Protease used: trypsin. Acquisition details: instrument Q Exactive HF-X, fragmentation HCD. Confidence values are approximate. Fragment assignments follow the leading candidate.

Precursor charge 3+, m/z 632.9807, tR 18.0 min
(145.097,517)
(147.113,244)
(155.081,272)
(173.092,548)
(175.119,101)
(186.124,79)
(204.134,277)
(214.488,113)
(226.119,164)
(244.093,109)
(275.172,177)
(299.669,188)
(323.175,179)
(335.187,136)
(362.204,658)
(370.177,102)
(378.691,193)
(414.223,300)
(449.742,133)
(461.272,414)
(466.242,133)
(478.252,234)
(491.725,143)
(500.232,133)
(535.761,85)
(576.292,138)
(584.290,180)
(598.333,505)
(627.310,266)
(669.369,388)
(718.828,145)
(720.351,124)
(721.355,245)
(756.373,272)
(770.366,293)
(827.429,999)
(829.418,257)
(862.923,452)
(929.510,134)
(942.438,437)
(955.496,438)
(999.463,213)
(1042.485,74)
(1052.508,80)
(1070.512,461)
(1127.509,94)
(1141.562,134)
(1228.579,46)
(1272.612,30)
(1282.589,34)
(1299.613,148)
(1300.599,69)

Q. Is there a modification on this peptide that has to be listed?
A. No, nothing to report.

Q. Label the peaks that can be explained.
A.
147.11 y1+ +K
204.13 y2+ +G
275.17 y3+ +A
362.20 y4+ +S
461.27 y5+ +V
598.33 y6+ +H
299.67 y6++
669.37 y7+ +A
335.19 y7++
827.43 y9+ +GT
414.22 y9++
449.74 y10++ +A
955.50 y11+ +G
478.25 y11++
1141.56 y13+ +AD
862.92 y18++
173.09 b2+ +AT
756.37 b7+
378.69 b7++
942.44 b9+ +AD
999.46 b10+ +G
500.23 b10++
1127.51 b12+ +AG
1228.58 b13+ +T
1299.61 b14+ +A
718.83 b15++ +H
186.12 y2-H2O+
1052.51 y12-H2O+
155.08 b2-H2O+
226.12 b3-H2O+
370.18 b7-NH3++
491.73 b10-NH3++
1282.59 b14-NH3+
145.10 a2+
627.31 precursor-NH3+++
244.09 ADG internal

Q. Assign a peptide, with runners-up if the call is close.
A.
1. ATANRNQADGAGTAHVSAGK (99%)

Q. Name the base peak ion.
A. Assignment for m/z 827.429: y9+, i.e. the last 9 residues (GTAHVSAGK), charge 1+.

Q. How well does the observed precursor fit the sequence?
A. Theoretical m/z = 632.9805, thus error = +0.2 ppm.